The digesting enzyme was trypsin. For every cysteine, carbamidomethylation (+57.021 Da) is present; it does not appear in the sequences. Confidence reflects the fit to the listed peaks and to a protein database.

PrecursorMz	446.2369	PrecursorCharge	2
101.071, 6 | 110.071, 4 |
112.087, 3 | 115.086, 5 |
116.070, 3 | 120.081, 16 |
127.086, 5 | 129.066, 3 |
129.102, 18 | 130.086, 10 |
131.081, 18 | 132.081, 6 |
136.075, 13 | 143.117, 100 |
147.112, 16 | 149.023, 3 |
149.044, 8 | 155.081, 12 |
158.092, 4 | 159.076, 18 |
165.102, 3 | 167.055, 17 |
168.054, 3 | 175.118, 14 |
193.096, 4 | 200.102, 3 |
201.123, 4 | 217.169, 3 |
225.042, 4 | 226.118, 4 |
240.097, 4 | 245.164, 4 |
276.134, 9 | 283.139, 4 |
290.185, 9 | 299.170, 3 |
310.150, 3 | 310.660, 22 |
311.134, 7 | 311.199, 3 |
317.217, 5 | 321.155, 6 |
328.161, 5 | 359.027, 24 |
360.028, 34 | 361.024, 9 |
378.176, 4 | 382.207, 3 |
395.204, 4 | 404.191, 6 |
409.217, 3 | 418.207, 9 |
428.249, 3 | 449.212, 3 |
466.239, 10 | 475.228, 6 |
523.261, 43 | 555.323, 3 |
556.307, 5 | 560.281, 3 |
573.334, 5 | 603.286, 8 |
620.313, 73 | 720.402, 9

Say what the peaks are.
y1 = 175.118; y3 = 395.204; y4 = 466.239; y5 = 523.261; y6 = 620.313; y6(2+) = 310.660; b2 = 159.076; y1-NH3 = 158.092; y2-NH3 = 321.155; y3-NH3 = 378.176; y4-NH3 = 449.212; y6-NH3 = 603.286; a2 = 131.081; internal PGA = 226.118; internal PGAG = 283.139; Imm-R-NH3 = 112.087; Imm-Y = 136.075

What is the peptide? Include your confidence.
SAIPGAGYR (99%)

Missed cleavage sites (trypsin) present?
No.